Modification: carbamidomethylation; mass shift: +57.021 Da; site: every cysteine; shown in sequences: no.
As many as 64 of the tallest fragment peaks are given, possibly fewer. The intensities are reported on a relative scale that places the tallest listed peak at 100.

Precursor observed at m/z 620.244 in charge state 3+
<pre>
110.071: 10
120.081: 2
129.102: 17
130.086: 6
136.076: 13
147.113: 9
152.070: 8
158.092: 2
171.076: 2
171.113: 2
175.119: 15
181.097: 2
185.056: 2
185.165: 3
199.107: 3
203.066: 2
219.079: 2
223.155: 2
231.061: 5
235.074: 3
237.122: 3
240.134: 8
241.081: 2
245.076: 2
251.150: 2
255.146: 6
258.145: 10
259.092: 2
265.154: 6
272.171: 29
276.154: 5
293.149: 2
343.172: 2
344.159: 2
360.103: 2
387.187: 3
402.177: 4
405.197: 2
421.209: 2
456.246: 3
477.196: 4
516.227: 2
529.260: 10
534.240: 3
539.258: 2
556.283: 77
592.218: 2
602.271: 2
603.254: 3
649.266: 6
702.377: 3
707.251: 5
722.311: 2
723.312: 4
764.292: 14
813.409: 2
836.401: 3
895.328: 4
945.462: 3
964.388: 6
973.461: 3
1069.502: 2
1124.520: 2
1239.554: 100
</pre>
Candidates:
  KEPTYDDDMDDEEEK, probability 0.99
PTMs: none
Matched intensity: 26%
Cleavages seen: 9 of 14
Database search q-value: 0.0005
Taxon: Spodoptera frugiperda
Peak assignments: 129.102: y1-H2O | 130.086: y1-NH3 | 136.076: immonium Y | 147.113: y1 | 240.134: b2-H2O | 258.145: b2 | 276.154: y2 | 360.103: DDE internal | 387.187: y3-H2O | 405.197: y3 | 456.246: b4 | 477.196: PTYD internal | 516.227: y4-H2O | 534.240: y4 | 649.266: y5 | 707.251: PTYDDD internal | 764.292: y6 | 895.328: y7 | 964.388: b8

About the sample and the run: The study's record names Spodoptera frugiperda and Trichoplusia ni. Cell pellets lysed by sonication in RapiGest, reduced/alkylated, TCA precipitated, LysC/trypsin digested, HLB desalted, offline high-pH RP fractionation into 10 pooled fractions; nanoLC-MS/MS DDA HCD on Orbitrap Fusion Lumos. Experimental condition: strain: Sf21; material: cells; extract: tryptic peptides, high pH reversed-phase prefractionated; method: MaxQuant Andromeda peak list, HCD FTMS. Cleaved with trypsin. Fragments with a clear isotope pattern were recalculated as singly charged ions.